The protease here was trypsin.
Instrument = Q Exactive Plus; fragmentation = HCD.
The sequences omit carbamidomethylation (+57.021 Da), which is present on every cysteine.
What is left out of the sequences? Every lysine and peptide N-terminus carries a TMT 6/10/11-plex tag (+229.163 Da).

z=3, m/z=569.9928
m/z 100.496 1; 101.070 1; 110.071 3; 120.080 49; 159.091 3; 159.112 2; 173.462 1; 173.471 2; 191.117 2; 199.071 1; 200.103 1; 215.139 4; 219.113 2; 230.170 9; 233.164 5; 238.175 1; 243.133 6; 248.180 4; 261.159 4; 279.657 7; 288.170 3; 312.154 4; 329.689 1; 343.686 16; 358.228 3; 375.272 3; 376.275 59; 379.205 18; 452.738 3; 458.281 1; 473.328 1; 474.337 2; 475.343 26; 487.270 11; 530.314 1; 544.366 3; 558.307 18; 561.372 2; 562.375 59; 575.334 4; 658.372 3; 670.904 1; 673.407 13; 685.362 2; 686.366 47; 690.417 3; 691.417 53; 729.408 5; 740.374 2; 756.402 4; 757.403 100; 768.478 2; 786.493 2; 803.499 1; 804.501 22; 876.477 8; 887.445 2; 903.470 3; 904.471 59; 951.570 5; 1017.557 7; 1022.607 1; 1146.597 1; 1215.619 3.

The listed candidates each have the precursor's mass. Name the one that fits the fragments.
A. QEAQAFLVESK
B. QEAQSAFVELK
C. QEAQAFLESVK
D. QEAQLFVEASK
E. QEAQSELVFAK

The peptide is QEAQAFLESVK (C). Totals of matched b and y ions: 12 for A, 6 for B, 16 for C, 6 for D and 6 for E.

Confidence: very strong, 99%
Assigned peaks:
757.403  b5
562.375  y3
376.275  y1
904.471  b6
691.417  y4
120.080  Imm-F
686.366  b4
475.343  y2
804.501  y5
558.307  b3
673.407  y4-H2O
487.270  b2
230.170  tag ion
876.477  a6
1017.557  b7
243.133  internal LE
729.408  a5
951.570  y6
233.164  internal FL-CO
261.159  internal FL
215.139  internal LE-CO
658.372  a4
1215.619  b9-H2O
358.228  b1
544.366  y3-H2O
887.445  b6-NH3
191.117  internal AF-CO
786.493  y5-H2O
740.374  b5-NH3
219.113  internal AF
200.103  internal AQ
1022.607  y7
101.070  Imm-Q
1146.597  b8
238.175  y2(2+)
530.314  a3